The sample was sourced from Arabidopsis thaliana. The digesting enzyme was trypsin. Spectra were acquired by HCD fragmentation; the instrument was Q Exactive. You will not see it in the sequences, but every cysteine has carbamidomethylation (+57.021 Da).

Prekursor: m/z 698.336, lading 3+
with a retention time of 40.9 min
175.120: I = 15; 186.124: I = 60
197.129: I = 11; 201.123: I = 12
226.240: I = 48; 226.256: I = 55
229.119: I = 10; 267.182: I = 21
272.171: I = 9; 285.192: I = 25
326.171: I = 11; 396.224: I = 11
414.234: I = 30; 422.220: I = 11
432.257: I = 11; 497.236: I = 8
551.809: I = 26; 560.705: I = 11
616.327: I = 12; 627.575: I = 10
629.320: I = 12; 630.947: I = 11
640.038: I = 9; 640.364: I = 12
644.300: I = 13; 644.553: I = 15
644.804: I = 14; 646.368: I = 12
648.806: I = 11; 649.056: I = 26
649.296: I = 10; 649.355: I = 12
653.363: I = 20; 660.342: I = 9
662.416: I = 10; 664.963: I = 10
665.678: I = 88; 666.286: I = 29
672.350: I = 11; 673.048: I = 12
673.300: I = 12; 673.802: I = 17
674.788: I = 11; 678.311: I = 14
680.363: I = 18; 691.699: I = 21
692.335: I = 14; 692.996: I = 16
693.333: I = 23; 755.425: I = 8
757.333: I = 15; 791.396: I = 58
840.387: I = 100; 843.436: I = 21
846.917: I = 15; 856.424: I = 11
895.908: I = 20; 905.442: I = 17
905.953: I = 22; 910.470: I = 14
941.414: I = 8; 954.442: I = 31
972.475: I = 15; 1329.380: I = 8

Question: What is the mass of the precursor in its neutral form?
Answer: 2091.986 Da, i.e. (m/z − 1.00728) × 3.

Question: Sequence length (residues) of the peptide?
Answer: Length: 18 residues.

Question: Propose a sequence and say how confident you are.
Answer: GKVEPVEGNLENS(ph)EVKER (99%)

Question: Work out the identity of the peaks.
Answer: 175.12 is y1, 432.26 is y3, 941.41 is y7, 649.30 is y10^2, 840.39 is y14^2, 954.44 is y16^2, 186.12 is b2, 285.19 is b3, 414.23 is b4, 910.47 is b9, 843.44 is y7-H3PO4, 422.22 is y7-H3PO4^2, 972.48 is y8-H3PO4, 693.33 is y12-H3PO4^2, 791.40 is y14-H3PO4^2, 895.91 is y15-H2O^2, 267.18 is b3-H2O, 396.22 is b4-H2O, 665.68 is precursor-H3PO4^3, 692.34 is precursor-H2O^3, 197.13 is int PV, 201.12 is int VE-CO, 229.12 is int VE, 326.17 is int VEP, 497.24 is int PVEGN

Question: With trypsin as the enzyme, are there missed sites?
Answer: n = 2; after K2 and K16.

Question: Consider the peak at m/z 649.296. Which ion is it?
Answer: What appears at m/z 649.296 is y10^2, namely the last 10 residues (NLENSEVKER), charge 2+.

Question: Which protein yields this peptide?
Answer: Uncharacterized protein (C24_LOCUS15019, A0A5S9XIU0), residues 1054 to 1071; it is shared, with other genes numbering 4.

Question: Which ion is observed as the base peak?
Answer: At m/z 840.387: y14^2, corresponding to the last 14 residues (PVEGNLENSEVKER), charge 2+.